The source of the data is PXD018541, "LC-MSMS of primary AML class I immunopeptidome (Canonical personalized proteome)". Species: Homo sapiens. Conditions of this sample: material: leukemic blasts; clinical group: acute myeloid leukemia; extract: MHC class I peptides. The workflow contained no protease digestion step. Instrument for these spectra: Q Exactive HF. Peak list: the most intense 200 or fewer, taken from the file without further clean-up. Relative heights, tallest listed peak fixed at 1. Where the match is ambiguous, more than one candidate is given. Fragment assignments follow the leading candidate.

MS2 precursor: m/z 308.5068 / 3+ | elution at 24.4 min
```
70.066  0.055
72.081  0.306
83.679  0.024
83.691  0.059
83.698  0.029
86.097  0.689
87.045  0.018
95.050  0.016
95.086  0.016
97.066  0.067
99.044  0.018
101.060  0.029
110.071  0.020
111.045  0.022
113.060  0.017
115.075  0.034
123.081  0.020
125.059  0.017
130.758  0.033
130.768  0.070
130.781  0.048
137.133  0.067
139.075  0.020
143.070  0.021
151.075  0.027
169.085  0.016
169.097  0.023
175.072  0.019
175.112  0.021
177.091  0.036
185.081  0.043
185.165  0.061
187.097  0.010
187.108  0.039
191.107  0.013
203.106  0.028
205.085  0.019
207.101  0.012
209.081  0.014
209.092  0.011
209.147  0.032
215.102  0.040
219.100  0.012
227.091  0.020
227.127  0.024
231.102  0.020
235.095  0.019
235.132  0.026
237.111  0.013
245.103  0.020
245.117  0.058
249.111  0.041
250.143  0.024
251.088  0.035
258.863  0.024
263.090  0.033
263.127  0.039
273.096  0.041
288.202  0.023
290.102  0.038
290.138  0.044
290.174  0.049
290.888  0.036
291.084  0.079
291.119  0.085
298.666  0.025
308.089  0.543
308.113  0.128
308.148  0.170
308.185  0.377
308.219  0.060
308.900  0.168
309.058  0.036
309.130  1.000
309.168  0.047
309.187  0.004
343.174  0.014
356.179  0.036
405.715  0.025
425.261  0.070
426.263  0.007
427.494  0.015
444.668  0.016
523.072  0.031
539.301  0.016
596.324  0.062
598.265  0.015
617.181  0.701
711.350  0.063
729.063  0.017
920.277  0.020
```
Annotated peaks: 309.130 -> int(GNH) | 86.097 -> imm L/I | 72.081 -> imm V | 425.261 -> y3 | 711.350 -> y6 | 596.324 -> y5 | 185.165 -> a2 | 356.179 -> y6++ | 298.666 -> y5++ | 405.715 -> y7++ | 288.202 -> y2 | 110.071 -> imm H | 539.301 -> y4 | 426.263 -> y3 M+1
Top candidate: IVDGNHRL (confidence 99%)
PTMs: none
Chemical formula: C39H66N14O12
Precursor error: +0.1 ppm
Order not fixed by the main ion series: R7-L8